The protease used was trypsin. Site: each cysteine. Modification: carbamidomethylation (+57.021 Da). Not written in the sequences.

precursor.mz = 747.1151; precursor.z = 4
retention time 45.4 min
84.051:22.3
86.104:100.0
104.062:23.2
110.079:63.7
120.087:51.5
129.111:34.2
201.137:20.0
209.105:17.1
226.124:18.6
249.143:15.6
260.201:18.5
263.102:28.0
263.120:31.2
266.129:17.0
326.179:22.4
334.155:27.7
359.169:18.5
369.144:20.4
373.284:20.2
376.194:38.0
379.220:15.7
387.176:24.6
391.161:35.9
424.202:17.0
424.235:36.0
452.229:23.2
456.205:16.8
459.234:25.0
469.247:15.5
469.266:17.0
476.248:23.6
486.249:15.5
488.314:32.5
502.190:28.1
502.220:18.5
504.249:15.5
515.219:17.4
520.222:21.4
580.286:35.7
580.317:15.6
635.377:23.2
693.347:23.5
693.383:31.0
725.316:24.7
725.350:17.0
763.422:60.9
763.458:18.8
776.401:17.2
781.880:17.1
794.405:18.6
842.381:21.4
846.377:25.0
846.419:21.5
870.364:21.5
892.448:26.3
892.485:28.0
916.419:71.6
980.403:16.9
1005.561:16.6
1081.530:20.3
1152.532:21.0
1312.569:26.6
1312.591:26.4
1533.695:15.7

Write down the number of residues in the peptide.
The peptide has 28 residues.

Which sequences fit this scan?
GVSAHQITTGEACHLEASMIEGAFDLLK, almost certain

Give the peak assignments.
916.42 -> b18-H2O^2+ | 763.42 -> y7 | 391.16 -> int GAFD | 580.29 -> b6 | 488.31 -> y4 | 892.49 -> y8 | 1312.59 -> b13 | 846.38 -> b16^2+ | 452.23 -> b5 | 635.38 -> y5 | 1081.53 -> b11 | 373.28 -> y3 | 794.41 -> b8 | 260.20 -> y2 | 776.40 -> b8-H2O | 781.88 -> b15^2+ | 1005.56 -> y9

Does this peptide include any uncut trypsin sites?
Missed sites: 0.

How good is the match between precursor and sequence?
The calculated m/z equals 747.1166; accordingly, the error equals -2.0 ppm.

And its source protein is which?
Hydrogenase/urease maturation factor HypB (hypB, O25560, Helicobacter pylori), residues 94 to 121.